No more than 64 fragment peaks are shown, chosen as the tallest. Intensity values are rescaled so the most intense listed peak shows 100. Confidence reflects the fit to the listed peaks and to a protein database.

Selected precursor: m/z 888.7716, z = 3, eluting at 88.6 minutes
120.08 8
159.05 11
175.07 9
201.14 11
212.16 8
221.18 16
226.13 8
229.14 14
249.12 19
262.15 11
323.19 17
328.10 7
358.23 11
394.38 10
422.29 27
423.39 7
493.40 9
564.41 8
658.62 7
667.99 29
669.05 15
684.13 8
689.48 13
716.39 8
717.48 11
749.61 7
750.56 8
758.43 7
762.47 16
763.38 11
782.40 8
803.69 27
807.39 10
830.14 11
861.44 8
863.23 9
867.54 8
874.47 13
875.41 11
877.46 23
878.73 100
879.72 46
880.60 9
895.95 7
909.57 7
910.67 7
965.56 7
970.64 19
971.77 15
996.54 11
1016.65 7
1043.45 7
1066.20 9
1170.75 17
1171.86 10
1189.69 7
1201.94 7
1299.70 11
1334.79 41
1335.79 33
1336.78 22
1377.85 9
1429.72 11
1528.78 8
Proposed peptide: EVEVYFAAPPQVPSC(cam)LDSAATAVSR (prob. 90%)
Chemical formula: C117H182N30O39S | Error: +1.1 ppm | Explained intensity: 38% | Cleavages seen: 10 of 24 | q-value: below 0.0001 | Organism: Toxoplasma gondii | Observed mass: 2663.293 Da | Order not fixed by the main ion series: E1-V2, V4-A8, P10-Q11, P13-L16, S18-V23
Fragment annotation: 120.08: Imm-F | 175.07: y1 | 201.14: a2 | 212.16: b2-NH3 | 229.14: b2 | 262.15: y2 | 358.23: b3 | 667.99: y13++ | 717.48: y14++ | 762.47: y8 | 830.14: y16++ | 877.46: y9 | 878.73: y17++ | 909.57: b8 | 1334.79: y13 | 1335.79: y13 13C

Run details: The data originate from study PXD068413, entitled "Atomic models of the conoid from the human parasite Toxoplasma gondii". Sample: Toxoplasma gondii. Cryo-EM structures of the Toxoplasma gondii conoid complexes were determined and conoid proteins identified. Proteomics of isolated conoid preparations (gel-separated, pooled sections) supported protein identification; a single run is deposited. Proteolysis: trypsin. MS/MS acquired on Orbitrap Eclipse. Fragments were measured at unit resolution, so match them within 0.5 m/z.